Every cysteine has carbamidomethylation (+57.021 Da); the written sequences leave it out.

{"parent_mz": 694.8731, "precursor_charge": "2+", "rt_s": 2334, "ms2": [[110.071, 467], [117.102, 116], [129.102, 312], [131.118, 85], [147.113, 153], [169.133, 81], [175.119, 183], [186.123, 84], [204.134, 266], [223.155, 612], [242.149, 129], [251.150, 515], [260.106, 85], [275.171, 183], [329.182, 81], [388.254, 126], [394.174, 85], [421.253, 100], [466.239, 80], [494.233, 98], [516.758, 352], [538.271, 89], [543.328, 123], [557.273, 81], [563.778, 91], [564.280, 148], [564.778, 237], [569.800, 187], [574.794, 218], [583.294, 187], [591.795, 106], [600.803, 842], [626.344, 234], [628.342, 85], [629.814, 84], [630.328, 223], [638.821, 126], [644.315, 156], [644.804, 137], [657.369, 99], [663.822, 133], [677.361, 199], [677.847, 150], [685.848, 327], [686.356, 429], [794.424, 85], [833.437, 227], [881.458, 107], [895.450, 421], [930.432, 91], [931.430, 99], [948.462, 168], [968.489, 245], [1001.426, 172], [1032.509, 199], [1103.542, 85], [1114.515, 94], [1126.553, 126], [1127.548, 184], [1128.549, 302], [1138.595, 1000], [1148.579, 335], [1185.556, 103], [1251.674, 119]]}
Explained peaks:
H immonium 110.071
y1+ 175.119
a2+ 223.155
b2+ 251.150
b4+ 421.253
y5+ 543.328
y11++ 569.800
y12++ 626.344
y6+ 657.369
precursor-NH3++ 686.356
y7+ 794.424
y8+ 881.458
y9+ 968.489
b11-NH3+ 1126.553
y11+ 1138.595
y12+ 1251.674
Best match: HIGLSSHNPTVAR
Posterior probability: 99%
Could also be: none
Modifications: none | Calculated monoisotopic mass: 1387.7320 Da | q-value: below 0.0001 | Residues whose order the peaks leave open: G3-L4, P9-A12
Likely interfering peptide: TSPAHGTAYDIAGK [z=2] - y1+ 147.113, y2+ 204.134, y3+ 275.171, y4+ 388.254, b5+ 494.233, y9+ 895.450, b10+ 1001.426, y10+ 1032.509, y11+ 1103.542, b11+ 1114.515, b12+ 1185.556

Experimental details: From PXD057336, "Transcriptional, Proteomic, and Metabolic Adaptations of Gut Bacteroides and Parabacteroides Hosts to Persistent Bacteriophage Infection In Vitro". Proteins were digested with trypsin. Measured on Orbitrap Exploris 480 (HCD).